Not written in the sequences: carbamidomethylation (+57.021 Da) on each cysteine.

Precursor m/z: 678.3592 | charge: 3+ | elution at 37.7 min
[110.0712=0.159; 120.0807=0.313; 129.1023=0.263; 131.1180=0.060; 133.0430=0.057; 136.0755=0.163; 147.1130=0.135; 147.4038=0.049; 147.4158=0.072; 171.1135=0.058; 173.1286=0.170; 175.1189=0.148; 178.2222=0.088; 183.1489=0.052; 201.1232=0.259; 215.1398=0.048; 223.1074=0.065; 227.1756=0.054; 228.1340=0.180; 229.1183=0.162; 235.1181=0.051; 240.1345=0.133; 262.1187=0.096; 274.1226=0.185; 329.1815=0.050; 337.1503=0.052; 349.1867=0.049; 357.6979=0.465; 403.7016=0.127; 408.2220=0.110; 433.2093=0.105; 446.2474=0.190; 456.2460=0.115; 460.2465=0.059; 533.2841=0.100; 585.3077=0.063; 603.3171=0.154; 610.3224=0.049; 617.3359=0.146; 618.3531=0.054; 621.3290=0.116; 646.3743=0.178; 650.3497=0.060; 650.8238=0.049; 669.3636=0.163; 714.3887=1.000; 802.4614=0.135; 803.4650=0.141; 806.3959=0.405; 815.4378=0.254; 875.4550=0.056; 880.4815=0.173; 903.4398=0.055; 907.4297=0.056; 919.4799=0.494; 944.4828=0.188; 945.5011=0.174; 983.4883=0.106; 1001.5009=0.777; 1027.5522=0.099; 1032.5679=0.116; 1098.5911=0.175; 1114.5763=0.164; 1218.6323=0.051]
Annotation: 110.0712 imm(H) | 133.0430 imm(C(cam)) | 171.1135 internal LG | 173.1286 internal LS-CO | 175.1189 y1 | 201.1232 internal LS | 227.1756 internal IL | 228.1340 internal NL | 235.1181 internal PH | 274.1226 b2 | 349.1867 y6-NH3++ | 357.6979 y6++ | 403.7016 b7++ | 408.2220 y7++ | 460.2465 b8++ | 533.2841 internal PHLGQ | 617.3359 y5 | 646.3743 internal PHLGQI | 669.3636 y12-H2O++ | 714.3887 y6 | 806.3959 b7 | 815.4378 y7 | 880.4815 y16++ | 919.4799 b8 | 944.4828 y8 | 945.5011 y8 isotope | 983.4883 y9-H2O | 1001.5009 y9 | 1032.5679 b9 | 1114.5763 y10 | 1218.6323 b11
Call: LCPHLGQILGETPQNLSR
Chance of being right: 0.99
Runners-up: none found
PTMs: only the fixed ones; Theoretical neutral mass: 2032.0524 Da; Error: +1.7 ppm; Backbone bonds with an ion: 9 of 17; Neutral mass: 2032.056 Da; Cleavage: one end was not made by the enzyme

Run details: The sample: run type: standard; material: synthetic tryptic peptide pool. The instrument in this experiment was Orbitrap Fusion ETD; ions were fragmented by HCD. The sample consists of synthetic peptides.